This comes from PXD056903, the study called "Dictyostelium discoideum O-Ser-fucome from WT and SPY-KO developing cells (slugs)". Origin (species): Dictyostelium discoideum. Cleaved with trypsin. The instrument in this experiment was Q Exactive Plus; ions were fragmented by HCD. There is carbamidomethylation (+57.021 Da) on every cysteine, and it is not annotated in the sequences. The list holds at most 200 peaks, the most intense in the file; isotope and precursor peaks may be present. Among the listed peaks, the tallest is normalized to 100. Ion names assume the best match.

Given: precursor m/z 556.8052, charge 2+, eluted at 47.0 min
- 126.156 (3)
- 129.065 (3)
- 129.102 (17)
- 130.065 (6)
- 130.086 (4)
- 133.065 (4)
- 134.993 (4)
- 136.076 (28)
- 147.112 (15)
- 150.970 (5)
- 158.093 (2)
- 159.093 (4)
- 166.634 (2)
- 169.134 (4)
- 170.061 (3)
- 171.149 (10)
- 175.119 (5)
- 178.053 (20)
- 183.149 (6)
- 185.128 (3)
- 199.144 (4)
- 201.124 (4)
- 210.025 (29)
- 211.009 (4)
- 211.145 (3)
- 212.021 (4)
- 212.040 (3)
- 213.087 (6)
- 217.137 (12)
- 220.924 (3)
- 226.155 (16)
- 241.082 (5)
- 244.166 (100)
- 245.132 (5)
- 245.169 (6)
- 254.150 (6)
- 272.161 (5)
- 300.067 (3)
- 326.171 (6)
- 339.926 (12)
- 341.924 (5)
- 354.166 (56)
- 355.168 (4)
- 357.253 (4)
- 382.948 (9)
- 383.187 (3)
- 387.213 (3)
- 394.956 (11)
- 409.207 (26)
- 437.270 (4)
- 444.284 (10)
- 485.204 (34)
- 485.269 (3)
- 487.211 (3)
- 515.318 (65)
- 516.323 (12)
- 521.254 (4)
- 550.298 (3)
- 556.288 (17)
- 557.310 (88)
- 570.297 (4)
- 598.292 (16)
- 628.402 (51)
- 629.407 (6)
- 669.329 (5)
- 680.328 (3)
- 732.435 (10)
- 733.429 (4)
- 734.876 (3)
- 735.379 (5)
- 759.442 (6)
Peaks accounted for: y1 +K (147.112) | y2 +P (244.166) | y3 +I (357.253) | y4 +S (444.284) | y5 +A (515.318) | y6 +I (628.402) | y7 +M (759.442) | b2 +[Gln->pyro-Glu]-QE (241.082) | b3 +L (354.166) | b4 +M (485.204) | b5 +I (598.292) | b6 +A (669.329) | y1-18 (129.102) | y1-17 (130.086) | y2-18 (226.155) | a2 (213.087) | a3 (326.171) | a5 (570.297) | int(IP-28) (183.149) | int(IA) (185.128) | int(SI) (201.124) | int(IP) (211.145) | int(LM-28) (217.137) | int(LM) (245.132) | int(IAS-18) (254.150) | int(IAS) (272.161) | y2 isotope (245.169) | b3 isotope (355.168) | y5 isotope (516.323) | y6 isotope (629.407)
Candidates, best first:
1) [Gln->pyro-Glu]-QELMIASIPK, 0.99
Calculated mass: 1111.5947 Da; Share of listed intensity explained: 57%; Bonds covered: 8 of 9; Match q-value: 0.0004; Source protein: FNIP repeat-containing protein (DDB_G0283195, Q1ZXF9); Protein's organism: Dictyostelium discoideum; Observed mass: 1111.596 Da; Stretches of unproven order: Q1-E2